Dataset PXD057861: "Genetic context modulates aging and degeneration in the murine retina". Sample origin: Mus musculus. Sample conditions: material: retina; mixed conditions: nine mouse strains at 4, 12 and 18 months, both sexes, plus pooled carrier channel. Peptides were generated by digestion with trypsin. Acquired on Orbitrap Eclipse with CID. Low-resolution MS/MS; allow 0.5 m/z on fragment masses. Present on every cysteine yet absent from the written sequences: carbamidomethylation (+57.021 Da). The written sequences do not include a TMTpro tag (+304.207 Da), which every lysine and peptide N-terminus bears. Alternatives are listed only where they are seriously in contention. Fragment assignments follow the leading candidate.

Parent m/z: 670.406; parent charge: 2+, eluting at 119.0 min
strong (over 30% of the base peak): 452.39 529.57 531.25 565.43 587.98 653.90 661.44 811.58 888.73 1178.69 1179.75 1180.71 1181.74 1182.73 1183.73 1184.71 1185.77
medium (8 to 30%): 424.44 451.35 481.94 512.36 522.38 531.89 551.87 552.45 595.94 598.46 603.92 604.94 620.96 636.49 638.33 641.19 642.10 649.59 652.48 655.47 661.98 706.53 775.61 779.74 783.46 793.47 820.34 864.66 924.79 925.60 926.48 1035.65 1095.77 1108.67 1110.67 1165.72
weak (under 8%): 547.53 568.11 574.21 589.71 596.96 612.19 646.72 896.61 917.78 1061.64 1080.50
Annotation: 424.44 (a1+), 452.39 (b1+), 512.36 (y5-NH3+), 529.57 (y5+), 547.53 (b2-H2O+), 565.43 (b2+), 636.49 (a3+), 646.72 (b3-H2O+), 661.44 (precursor-H2O++), 775.61 (y7+), 793.47 (b4-H2O+), 811.58 (b4+), 888.73 (y8+), 1108.67 (b7+), 1165.72 (b8+)
Likeliest peptide: FLVFPSLGR
Reliability: good
Other possibilities: none found
PTMs: only the fixed ones
Formula: C59[13C]7H103N13[15N]2O14
Theoretical neutral mass: 1338.7984 Da
Protein's organism: Mus musculus
Order taken from the database: V3-F4, P5-L7